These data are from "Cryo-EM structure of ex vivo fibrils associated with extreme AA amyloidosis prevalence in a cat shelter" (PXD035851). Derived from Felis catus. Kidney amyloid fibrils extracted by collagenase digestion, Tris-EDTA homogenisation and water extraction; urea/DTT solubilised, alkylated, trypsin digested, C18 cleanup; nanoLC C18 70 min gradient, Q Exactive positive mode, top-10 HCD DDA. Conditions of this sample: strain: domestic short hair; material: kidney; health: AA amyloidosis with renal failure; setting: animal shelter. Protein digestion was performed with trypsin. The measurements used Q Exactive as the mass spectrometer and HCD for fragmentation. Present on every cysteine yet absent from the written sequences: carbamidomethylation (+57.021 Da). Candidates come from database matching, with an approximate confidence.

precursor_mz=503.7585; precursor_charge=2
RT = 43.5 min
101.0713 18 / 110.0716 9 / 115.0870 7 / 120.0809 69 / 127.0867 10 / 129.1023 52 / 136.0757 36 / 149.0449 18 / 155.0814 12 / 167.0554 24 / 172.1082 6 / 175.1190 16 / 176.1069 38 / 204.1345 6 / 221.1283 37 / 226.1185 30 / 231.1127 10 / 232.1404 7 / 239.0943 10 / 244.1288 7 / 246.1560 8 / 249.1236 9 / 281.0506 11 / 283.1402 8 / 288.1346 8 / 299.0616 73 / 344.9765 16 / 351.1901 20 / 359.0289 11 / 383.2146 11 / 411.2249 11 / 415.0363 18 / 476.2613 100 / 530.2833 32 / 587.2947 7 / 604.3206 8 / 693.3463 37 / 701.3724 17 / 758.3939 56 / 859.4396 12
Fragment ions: 175.1190: y1 +R; 232.1404: y2 +G; 476.2613: y4 +PF; 604.3206: y5 +Q; 701.3724: y6 +P; 351.1901: y6++; 758.3939: y7 +G; 859.4396: y8 +T; 249.1236: b2 +FT; 587.2947: y5-NH3; 231.1127: b2-H2O; 288.1346: b3-H2O; 221.1283: a2; 127.0867: internal GP-CO; 155.0814: internal GP; 226.1185: internal PQ; 283.1402: internal GPQ; 101.0713: immonium Q; 120.0809: immonium F
Suggested sequence: FTGPQPFGR (99%)
Modifications: none
Formula: C47H67N13O12
Calculated mass: 1005.5032 Da
Protein: Thrombospondin 1 (THBS1, A0ABI7YQD1)
Location: 624-632
Observed mass: 1005.502 Da
Order not shown by the fragments: P6-F7